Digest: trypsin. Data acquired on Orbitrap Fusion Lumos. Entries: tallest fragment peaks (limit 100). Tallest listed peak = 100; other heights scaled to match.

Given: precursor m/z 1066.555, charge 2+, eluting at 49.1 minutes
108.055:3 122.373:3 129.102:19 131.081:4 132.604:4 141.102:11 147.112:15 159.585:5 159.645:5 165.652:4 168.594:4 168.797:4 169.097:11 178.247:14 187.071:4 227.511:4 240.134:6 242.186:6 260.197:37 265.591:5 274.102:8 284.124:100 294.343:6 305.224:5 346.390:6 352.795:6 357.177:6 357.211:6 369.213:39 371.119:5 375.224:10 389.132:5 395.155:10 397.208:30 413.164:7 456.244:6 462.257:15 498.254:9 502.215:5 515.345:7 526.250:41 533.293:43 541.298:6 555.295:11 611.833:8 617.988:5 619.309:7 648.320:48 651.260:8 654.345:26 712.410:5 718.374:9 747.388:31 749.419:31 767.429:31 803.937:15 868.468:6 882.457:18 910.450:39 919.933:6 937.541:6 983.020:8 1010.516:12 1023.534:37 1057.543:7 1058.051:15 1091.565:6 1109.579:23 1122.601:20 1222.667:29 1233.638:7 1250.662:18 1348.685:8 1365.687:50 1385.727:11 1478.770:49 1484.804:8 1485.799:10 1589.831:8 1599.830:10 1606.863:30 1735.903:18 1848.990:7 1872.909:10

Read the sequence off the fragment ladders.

At charge 2+, a precursor m/z of 1066.555 gives a neutral mass of 2131.095 Da.

y ladder (C-terminus first), start = water + proton (19.018):
y1 147.112: +128.094 = K
y2 260.197: +113.085 = L/I
y3 375.224: +115.027 = D
y4 462.257: +87.033 = S
y5 533.293: +71.036 = A
y6 648.320: +115.027 = D
y7 747.388: +99.068 = V
y8 910.450: +163.062 = Y
y9 1023.534: +113.084 = L/I
y10 1122.601: +99.067 = V
y11 1250.662: +128.061 = Q
y12 1365.687: +115.025 = D
y13 1478.770: +113.083 = L/I
y14 1606.863: +128.093 = K
y15 1735.903: +129.040 = E
y16 1848.990: +113.087 = L/I
MH+ exceeds the last y ion by 283.11, corresponding to perhaps P + W (order unknown)

Stepping through the b ions from the N-terminus, beginning from a proton (1.007):
b2 169.097: +168.090 = perhaps A + P (order unknown)
b3 284.124: +115.027 = D
b4 397.208: +113.084 = L/I
b5 526.250: +129.042 = E
b6 654.345: +128.095 = K
b7 767.429: +113.084 = L/I
b8 882.457: +115.028 = D
b9 1010.516: +128.059 = Q
b10 1109.579: +99.063 = V
b11 1222.667: +113.088 = L/I
b12 1385.727: +163.060 = Y
b13 1484.804: +99.077 = V
b14 1599.830: +115.026 = D
b(n) 1872.909: +273.079 = an unresolved gap
MH+ - H2O - last b ion: 241.18 = perhaps K + L/I (order unknown)

Putting the steps together: <168.090>DLEKLDQVLYVDASDLK. This is not a full sequence. I and L are not distinguished.

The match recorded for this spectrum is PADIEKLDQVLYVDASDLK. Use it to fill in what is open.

The gap of 168.090 is PA, calculated 168.090.
Whole peptide: calculated 2131.105 Da, measured 2131.095.

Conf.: near certain, 99%
Marked peaks: 147.112 y1+ | 260.197 y2+ | 375.224 y3+ | 462.257 y4+ | 533.293 y5+ | 648.320 y6+ | 747.388 y7+ | 910.450 y8+ | 1023.534 y9+ | 1122.601 y10+ | 1250.662 y11+ | 1365.687 y12+ | 1478.770 y13+ | 1606.863 y14+ | 803.937 y14++ | 1735.903 y15+ | 1848.990 y16+ | 169.097 b2+ | 284.124 b3+ | 397.208 b4+ | 526.250 b5+ | 654.345 b6+ | 767.429 b7+ | 882.457 b8+ | 1010.516 b9+ | 1109.579 b10+ | 555.295 b10++ | 1222.667 b11+ | 611.833 b11++ | 1385.727 b12+ | 1484.804 b13+ | 1599.830 b14+ | 1872.909 b17+ | 129.102 y1-H2O+ | 242.186 y2-H2O+ | 357.211 y3-H2O+ | 1233.638 y11-NH3+ | 1589.831 y14-NH3+ | 749.419 b7-H2O+ | 1091.565 b10-H2O+ | 141.102 a2+ | 369.213 a4+ | 498.254 a5+ | 1057.543 parent-H2O++ | 1058.051 parent-NH3++ | 187.071 internal-AD | 274.102 internal-DAS | 357.177 internal-LDQ | 389.132 internal-DASD | 456.244 internal-LDQV | 1485.799 b13+ M+1